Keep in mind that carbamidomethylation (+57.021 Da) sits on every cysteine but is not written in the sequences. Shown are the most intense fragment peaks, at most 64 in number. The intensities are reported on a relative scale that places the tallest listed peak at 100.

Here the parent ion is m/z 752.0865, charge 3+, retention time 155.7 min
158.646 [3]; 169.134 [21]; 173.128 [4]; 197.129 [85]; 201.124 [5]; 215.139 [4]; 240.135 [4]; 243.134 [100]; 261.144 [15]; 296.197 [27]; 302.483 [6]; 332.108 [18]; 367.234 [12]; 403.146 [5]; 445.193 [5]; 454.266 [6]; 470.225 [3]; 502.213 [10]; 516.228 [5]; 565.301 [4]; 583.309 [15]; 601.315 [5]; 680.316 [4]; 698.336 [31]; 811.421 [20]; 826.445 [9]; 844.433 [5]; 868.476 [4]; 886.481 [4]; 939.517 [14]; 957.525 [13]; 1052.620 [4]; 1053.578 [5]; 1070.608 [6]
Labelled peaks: y2 +EI = 261.144, b2 +LS = 201.124, b6 = 601.315, b9 +ITA = 886.481, b10 +A = 957.525, b11 +I = 1070.608, y2-H2O = 243.134, b3-H2O = 240.135, b6-H2O = 583.309, b9-H2O = 868.476, b10-H2O = 939.517, a2 = 173.128, PVV internal = 296.197, SED internal = 332.108, PVVA internal = 367.234, ASED internal = 403.146, SEDL internal = 445.193, PVVAS internal = 454.266
Interpretation: LSGLETITAAIPVVASEDLIEI
Probability: 0.90
Other possibilities: none
PTMs: none
Molecular formula: C101H172N22O35
Explained intensity: 54%

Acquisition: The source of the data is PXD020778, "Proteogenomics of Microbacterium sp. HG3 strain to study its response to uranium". Sample species: Microbacterium sp. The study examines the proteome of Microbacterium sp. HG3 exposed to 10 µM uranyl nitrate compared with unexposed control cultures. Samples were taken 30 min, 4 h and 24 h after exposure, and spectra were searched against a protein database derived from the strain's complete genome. Sample conditions: strain: HG3. The proteins were cleaved with trypsin. The mass spectrometer used for acquisition was Q Exactive HF.